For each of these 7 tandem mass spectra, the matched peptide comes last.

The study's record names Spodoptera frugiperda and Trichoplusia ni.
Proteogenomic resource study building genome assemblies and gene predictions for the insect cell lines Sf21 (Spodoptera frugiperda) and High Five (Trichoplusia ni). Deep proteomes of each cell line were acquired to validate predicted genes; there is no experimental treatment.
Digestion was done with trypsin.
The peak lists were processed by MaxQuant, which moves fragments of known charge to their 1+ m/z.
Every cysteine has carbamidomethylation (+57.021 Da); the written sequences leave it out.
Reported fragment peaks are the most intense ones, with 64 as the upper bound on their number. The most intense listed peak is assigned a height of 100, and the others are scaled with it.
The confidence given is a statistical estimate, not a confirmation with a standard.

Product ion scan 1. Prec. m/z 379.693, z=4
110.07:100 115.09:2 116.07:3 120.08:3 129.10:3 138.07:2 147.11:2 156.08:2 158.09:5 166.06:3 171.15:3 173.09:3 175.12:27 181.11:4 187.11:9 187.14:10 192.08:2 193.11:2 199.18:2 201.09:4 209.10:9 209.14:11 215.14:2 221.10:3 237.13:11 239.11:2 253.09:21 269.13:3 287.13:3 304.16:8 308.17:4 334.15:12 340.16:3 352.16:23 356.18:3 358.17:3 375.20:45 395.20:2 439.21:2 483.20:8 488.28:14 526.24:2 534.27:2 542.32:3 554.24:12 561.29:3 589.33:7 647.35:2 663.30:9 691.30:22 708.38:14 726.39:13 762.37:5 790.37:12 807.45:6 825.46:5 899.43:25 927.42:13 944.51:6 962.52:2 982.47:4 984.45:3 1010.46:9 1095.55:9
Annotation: y1 at 175.12 | y2 at 304.16 | y3 at 375.20 | y4 at 488.28 | y5 at 589.33 | y6 at 726.39 | y7 at 825.46 | y8 at 962.52 | b2 at 253.09 | b3 at 352.16 | b4 at 483.20 | b5 at 554.24 | b6 at 691.30 | b7 at 790.37 | b8 at 927.42 | y1-NH3 at 158.09 | y2-NH3 at 287.13 | y3-NH3 at 358.17 | y6-H2O at 708.38 | y7-H2O at 807.45 | y8-H2O at 944.51 | b3-H2O at 334.15 | b9-H2O at 1010.46 | a5 at 526.24 | a6 at 663.30 | a7 at 762.37 | a8 at 899.43 | AE-CO internal at 173.09 | AH-CO internal at 181.11 | TL-CO internal at 187.14 | AE internal at 201.09 | AH internal at 209.10 | HV-CO internal at 209.14 | TL internal at 215.14 | HT-H2O internal at 221.10 | HV internal at 237.13 | HT internal at 239.11 | AHV internal at 308.17 | VMAH internal at 439.21 | imm(H) at 110.07
Plausible peptides: {"HDVMAHVHTLAER": 0.99}
Bond coverage: 11 of 12; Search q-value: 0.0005

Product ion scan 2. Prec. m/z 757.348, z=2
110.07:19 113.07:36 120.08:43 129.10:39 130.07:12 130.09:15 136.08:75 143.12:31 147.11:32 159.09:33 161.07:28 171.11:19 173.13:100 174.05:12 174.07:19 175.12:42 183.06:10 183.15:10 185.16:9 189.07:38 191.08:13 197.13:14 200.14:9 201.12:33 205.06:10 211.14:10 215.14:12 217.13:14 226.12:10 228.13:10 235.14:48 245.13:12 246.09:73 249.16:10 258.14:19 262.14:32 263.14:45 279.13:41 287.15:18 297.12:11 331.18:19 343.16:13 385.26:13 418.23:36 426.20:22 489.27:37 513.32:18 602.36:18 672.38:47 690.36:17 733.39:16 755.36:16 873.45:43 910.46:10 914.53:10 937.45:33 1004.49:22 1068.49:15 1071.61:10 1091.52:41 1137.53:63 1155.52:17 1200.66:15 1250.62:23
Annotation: y1 at 147.11 | y2 at 262.14 | y4 at 418.23 | y5 at 489.27 | y6 at 602.36 | y7 at 733.39 | y9 at 937.45 | y10 at 1068.49 | y11 at 1155.52 | b2 at 189.07 | b3 at 246.09 | y1-H2O at 129.10 | y1-NH3 at 130.09 | y9-CH4SO at 873.45 | y10-CH4SO at 1004.49 | y11-CH4SO at 1091.52 | a2 at 161.07 | AGV internal at 228.13 | GLS internal at 258.14 | AGVD internal at 343.16
Plausible peptides: {"GMGLSMGM[Oxidation]MLAGVDK": 0.90}
Bond coverage: 11 of 14; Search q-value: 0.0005

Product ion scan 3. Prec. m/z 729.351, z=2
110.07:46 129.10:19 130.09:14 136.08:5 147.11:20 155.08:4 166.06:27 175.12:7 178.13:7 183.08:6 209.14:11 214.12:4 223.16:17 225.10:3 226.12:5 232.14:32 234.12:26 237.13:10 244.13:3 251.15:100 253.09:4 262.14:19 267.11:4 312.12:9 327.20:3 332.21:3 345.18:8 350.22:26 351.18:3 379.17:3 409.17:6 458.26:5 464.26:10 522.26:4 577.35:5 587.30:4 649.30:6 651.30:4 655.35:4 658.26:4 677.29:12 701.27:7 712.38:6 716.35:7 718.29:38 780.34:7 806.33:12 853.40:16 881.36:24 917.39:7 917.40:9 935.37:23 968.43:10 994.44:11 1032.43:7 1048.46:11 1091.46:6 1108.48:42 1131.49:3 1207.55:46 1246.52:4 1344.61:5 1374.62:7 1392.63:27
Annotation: y1 at 175.12 | y2 at 232.14 | y6 at 718.29 | y7 at 881.36 | y8 at 994.44 | y9 at 1108.48 | y10 at 1207.55 | y11 at 1344.61 | b2 at 251.15 | b3 at 350.22 | b4 at 464.26 | b5 at 577.35 | y6-NH3 at 701.27 | y9-NH3 at 1091.46 | b3-H2O at 332.21 | a2 at 223.16 | HV-CO internal at 209.14 | VN internal at 214.12 | HV internal at 237.13 | VNL internal at 327.20 | HVN internal at 351.18 | imm(H) at 110.07 | imm(Y) at 136.08
Plausible peptides: {"LHVNLYPNCDGR": 0.99}
Bond coverage: 8 of 11; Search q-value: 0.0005

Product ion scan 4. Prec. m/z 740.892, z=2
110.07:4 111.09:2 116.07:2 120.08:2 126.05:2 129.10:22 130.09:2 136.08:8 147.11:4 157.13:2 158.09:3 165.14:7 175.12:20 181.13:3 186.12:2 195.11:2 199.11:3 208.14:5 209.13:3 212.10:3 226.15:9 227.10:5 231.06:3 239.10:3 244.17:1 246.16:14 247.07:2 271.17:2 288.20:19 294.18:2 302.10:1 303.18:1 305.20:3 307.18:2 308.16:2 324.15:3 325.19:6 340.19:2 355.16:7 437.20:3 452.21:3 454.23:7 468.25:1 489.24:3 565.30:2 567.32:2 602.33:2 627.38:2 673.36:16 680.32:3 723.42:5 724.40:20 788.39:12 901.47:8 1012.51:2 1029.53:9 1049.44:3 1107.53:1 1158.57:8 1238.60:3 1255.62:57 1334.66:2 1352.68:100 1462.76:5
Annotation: y1 at 175.12 | y2 at 246.16 | y4 at 489.24 | y5 at 602.33 | y6 at 673.36 | y7 at 788.39 | y8 at 901.47 | y9 at 1029.53 | y10 at 1158.57 | y11 at 1255.62 | y12 at 1352.68 | b2 at 226.15 | y1-NH3 at 158.09 | y9-NH3 at 1012.51 | y11-NH3 at 1238.60 | y12-H2O at 1334.66 | b2-H2O at 208.14 | b2-NH3 at 209.13 | b3-H2O at 305.20 | PP internal at 195.11 | PE-CO internal at 199.11 | PE internal at 227.10 | PPE internal at 324.15 | PEQ internal at 355.16 | PPEQ internal at 452.21 | PEQI internal at 468.25 | PPEQI internal at 565.30 | PPEQID internal at 680.32
Plausible peptides: {"KPPEQIDALNEAR": 0.99}
Bond coverage: 11 of 12; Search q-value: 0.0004

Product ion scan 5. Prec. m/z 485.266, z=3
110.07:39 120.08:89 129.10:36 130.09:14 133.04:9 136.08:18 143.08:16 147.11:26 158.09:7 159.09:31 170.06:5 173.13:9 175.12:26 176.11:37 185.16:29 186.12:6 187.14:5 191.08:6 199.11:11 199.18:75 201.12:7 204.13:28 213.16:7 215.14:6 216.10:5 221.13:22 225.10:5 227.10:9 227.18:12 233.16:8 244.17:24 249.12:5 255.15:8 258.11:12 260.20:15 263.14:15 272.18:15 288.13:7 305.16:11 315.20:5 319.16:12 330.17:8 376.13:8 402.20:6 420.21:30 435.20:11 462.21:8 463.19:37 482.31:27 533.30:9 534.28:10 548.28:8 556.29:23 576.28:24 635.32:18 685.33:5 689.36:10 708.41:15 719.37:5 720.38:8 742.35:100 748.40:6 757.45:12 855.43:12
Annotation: y1 at 147.11 | y2 at 260.20 | y5 at 635.32 | y6 at 748.40 | y1-H2O at 129.10 | y1-NH3 at 130.09 | b4-H2O at 462.21 | b4-NH3 at 463.19 | b5-NH3 at 576.28 | b6-NH3 at 689.36 | a2 at 216.10 | imm(H) at 110.07 | imm(C(cam)) at 133.04
Plausible peptides: {"QDVHLLITNCLK": 0.90}
Bond coverage: 4 of 11; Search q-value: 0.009

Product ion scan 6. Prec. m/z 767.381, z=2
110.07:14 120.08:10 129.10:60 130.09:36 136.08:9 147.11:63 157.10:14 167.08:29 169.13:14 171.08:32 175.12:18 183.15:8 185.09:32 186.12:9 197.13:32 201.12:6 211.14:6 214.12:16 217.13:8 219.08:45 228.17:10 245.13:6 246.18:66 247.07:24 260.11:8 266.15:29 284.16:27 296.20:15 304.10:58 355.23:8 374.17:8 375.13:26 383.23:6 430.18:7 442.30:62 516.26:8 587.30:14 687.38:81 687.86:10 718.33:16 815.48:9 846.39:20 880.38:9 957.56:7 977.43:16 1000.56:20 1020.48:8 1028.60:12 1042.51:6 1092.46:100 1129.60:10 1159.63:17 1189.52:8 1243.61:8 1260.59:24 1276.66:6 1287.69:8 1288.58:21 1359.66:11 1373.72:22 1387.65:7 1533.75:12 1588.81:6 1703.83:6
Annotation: y1 at 147.11 | y2 at 246.18 | y4 at 442.30 | y8 at 957.56 | y9 at 1028.60 | y10 at 1159.63 | y12 at 1287.69 | b2 at 247.07 | b3 at 304.10 | b4 at 375.13 | b8 at 880.38 | b9 at 977.43 | b10 at 1092.46 | b11 at 1189.52 | b12 at 1288.58 | b13 at 1387.65 | y1-H2O at 129.10 | y1-NH3 at 130.09 | y2-H2O at 228.17 | a2 at 219.08 | a12 at 1260.59 | a13 at 1359.66 | parent at 1533.75 | PV-CO internal at 169.13 | PV internal at 197.13 | MGA internal at 260.11 | PVV internal at 296.20 | FRPD internal at 516.26 | imm(F) at 120.08
Plausible peptides: {"DMGAMAFRPDPVVK": 0.99}
Bond coverage: 11 of 13; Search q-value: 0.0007

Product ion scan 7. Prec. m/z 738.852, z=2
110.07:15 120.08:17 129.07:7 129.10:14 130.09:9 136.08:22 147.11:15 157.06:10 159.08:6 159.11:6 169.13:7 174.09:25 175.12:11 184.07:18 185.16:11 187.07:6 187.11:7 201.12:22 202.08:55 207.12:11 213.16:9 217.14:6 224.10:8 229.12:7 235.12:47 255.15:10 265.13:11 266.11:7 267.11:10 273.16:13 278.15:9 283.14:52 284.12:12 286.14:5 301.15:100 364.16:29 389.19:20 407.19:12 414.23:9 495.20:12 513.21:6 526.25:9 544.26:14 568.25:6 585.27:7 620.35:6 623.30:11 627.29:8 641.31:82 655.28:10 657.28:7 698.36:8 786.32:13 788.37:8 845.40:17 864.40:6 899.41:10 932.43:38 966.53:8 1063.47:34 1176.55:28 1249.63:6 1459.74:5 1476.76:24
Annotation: y1 at 147.11 | y2 at 278.15 | y3 at 407.19 | y4 at 544.26 | y5 at 641.31 | y6 at 788.37 | y7 at 845.40 | y8 at 932.43 | y9 at 1063.47 | y10 at 1176.55 | b2 at 202.08 | b3 at 301.15 | b4 at 414.23 | y1-H2O at 129.10 | y1-NH3 at 130.09 | y3-H2O at 389.19 | y4-H2O at 526.25 | y5-H2O at 623.30 | b2-H2O at 184.07 | b3-H2O at 283.14 | b3-NH3 at 284.12 | b12-NH3(2+) at 657.28 | a2 at 174.09 | a3 at 273.16 | SV-CO internal at 159.11 | VL-CO internal at 185.16 | SV internal at 187.11 | PH-CO internal at 207.12 | VL internal at 213.16 | PH internal at 235.12 | HE internal at 267.11 | PHE internal at 364.16 | PHEM internal at 495.20 | imm(H) at 110.07 | imm(F) at 120.08
Plausible peptides: {"NSVLMSGFPHEMK": 0.85, "NSVIMSGFPHEMK": 0.15}
The I/L forms fit the peaks equally well.
Bond coverage: 11 of 12; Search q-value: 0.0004